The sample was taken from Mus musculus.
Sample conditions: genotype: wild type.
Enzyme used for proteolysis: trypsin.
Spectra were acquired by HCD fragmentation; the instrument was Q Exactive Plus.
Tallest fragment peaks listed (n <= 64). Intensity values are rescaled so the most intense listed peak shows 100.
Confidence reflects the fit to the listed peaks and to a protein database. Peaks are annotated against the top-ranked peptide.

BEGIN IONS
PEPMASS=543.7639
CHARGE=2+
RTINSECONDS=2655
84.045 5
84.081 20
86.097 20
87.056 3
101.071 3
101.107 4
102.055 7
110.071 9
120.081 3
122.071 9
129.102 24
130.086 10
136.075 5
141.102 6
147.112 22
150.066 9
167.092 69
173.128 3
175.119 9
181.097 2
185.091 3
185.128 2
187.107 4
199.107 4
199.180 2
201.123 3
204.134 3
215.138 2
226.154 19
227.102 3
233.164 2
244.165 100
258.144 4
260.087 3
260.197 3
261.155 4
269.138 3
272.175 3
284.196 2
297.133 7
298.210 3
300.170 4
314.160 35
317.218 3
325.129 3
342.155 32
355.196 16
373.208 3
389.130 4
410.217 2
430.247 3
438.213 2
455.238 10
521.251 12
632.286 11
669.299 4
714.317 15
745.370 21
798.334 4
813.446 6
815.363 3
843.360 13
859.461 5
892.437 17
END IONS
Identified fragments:
147.112  y1 +K
244.165  y2 +P
373.208  y3 +E
632.286  y6 +SGD
745.370  y7 +I
892.437  y8 +F
342.155  b2 +[Carbamidomethyl]-HF
455.238  b3 +I
714.317  b6 +SGD
843.360  b7 +E
129.102  y1-H2O
130.086  y1-NH3
226.154  y2-H2O
355.196  y3-H2O
438.213  y8-NH3++
167.092  a1
314.160  a2
815.363  a7
173.128  internal IS-CO
199.107  internal EP-CO
201.123  internal IS
227.102  internal EP
258.144  internal ISG
260.087  internal SGD
389.130  internal SGDE
84.045  immonium E-H2O
84.081  immonium K-NH3
86.097  immonium L/I
101.107  immonium K
102.055  immonium E
110.071  immonium H
120.081  immonium F
Sequence: [Carbamidomethyl]-HFISGDEPK
Confidence: 45%
Not ruled out: H[Carbamidomethyl]FISGDEPK (40%)
Positional isomers that this scan does not fully resolve.
Source protein: 2',3'-cyclic-nucleotide 3'-phosphodiesterase (Cnp, P16330)
Position in protein: 224-232
Organism: Mus musculus
Precursor neutral mass: 1085.513 Da